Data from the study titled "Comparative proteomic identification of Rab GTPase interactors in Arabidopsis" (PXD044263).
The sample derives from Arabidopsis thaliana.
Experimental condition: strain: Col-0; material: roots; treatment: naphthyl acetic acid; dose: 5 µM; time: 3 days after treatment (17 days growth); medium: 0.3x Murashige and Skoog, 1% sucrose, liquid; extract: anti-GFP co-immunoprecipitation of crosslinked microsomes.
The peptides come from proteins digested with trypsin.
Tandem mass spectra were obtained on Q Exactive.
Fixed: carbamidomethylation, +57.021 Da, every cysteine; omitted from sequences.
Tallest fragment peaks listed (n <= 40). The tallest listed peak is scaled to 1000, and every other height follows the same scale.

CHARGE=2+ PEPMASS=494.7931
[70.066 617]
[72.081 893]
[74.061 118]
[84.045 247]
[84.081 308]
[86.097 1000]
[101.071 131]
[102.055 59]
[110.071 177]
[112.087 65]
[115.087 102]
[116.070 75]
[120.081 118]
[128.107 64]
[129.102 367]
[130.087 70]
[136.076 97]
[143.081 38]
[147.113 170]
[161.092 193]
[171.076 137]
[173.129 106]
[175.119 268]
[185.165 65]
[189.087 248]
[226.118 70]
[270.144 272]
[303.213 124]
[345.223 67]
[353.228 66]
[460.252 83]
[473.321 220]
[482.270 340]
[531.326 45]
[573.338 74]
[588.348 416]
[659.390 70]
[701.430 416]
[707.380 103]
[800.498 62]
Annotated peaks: 86.10 (imm(L/I)); 72.08 (imm(V)); 701.43 (y6); 588.35 (y5); 129.10 (y1-H2O); 84.08 (imm(K-NH3)); 270.14 (b3-H2O); 189.09 (b2); 473.32 (y4); 161.09 (a2); 147.11 (y1); 171.08 (b2-H2O); 303.21 (y2); 74.06 (a1); 130.09 (y1-NH3); 112.09 (imm(R-NH3)); 800.50 (y7)
Proposed sequence: TSVLN[Deamidated]GLRK
Probability correct: 0.99
Mods: deamidation on N5
Formula: C42H77N13O14
Monoisotopic mass: 987.5713 Da
Mass error: +0.4 ppm
Matched intensity: 62%
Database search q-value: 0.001
From protein: Syntaxin-121 (SYP121, Q9ZSD4)
Protein positions: 136-144
Protein's organism: Arabidopsis thaliana
Neutral mass: 987.572 Da
Order not fixed by the main ion series: T1-S2, G6-L7